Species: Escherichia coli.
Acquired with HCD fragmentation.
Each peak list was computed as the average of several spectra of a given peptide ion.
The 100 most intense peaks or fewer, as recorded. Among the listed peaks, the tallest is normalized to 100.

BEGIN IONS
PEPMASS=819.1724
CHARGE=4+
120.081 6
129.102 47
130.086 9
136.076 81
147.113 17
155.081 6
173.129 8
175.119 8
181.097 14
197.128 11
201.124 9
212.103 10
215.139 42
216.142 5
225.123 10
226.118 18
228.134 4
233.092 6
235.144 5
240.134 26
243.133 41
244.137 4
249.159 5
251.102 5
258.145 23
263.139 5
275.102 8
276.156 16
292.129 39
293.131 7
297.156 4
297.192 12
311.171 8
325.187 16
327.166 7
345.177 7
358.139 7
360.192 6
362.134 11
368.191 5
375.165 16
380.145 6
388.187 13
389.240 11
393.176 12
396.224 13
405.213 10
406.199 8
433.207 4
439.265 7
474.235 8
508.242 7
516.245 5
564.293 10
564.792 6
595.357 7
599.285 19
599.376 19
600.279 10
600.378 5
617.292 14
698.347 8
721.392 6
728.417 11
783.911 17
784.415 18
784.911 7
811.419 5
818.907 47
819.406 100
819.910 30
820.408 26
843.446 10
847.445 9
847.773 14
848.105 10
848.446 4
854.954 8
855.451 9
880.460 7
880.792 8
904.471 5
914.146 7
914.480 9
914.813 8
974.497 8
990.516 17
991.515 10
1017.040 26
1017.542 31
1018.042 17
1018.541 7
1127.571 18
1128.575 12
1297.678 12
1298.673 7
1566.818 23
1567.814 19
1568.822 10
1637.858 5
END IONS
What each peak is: 120.08 imm. F | 129.10 y1-H2O | 130.09 y1-NH3 | 136.08 imm. Y | 147.11 y1 | 155.08 internal-PG | 173.13 internal-TV-CO | 201.12 internal-TV | 215.14 a2 | 216.14 a2 isotope | 225.12 b2-H2O | 226.12 internal-PGA | 228.13 internal-GAV | 233.09 internal-YS-H2O | 235.14 internal-VY-CO | 240.13 internal-AAP | 243.13 b2 | 244.14 b2 isotope | 251.10 internal-YS | 258.15 y2-H2O | 263.14 internal-VY | 276.16 y2 | 292.13 internal-YQ | 293.13 internal-YQ isotope | 325.19 internal-PGAV | 327.17 internal-PTAG | 345.18 internal-SEK | 362.13 internal-YSE-H2O | 375.17 internal-YQT-H2O | 380.15 internal-YSE | 388.19 b3-H2O | 389.24 y3 | 393.18 internal-YQT | 396.22 internal-PGAVA | 405.21 internal-LYQ | 406.20 b3 | 508.24 internal-YSEK | 516.25 b4-H2O | 564.29 y9++ | 564.79 y9++ isotope | 599.38 y5 | 600.38 y5 isotope | 617.29 b5-H2O | 698.35 b12++ | 728.42 y6 | 783.91 y14++ | 784.42 y14++ isotope | 784.91 y14++ 2nd isotope | 843.45 y7 | 847.45 y24+++ | 847.77 y24+++ isotope | 848.11 y24+++ 2nd isotope | 848.45 y24+++ 3rd isotope | 854.95 y16++ | 855.45 y16++ isotope | 880.46 y25+++ | 880.79 y25+++ isotope | 904.47 y17++ | 914.15 y26+++ | 914.48 y26+++ isotope | 914.81 y26+++ 2nd isotope | 990.52 y8 | 991.52 y8 isotope | 1017.04 y20++ | 1017.54 y20++ isotope | 1018.04 y20++ 2nd isotope | 1018.54 y20++ 3rd isotope | 1127.57 y9 | 1128.58 y9 isotope | 1297.68 y11 | 1298.67 y11 isotope | 1566.82 y14 | 1567.81 y14 isotope | 1568.82 y14 2nd isotope | 1637.86 y15
Peptide call: ELYQTVYSEKPGAVAAPTAGLHFDEPLLEK, firm
Modified residues: none; Elemental formula: C150H229N35O47; Cleavages seen: 20 of 29; From protein: S-adenosylmethionine:tRNA ribosyltransferase-isomerase (queA, P0A7F9); Order taken from the database: E1-L2, Y7-K10, P11-G12, P17-A19, G20-L21, P26-L27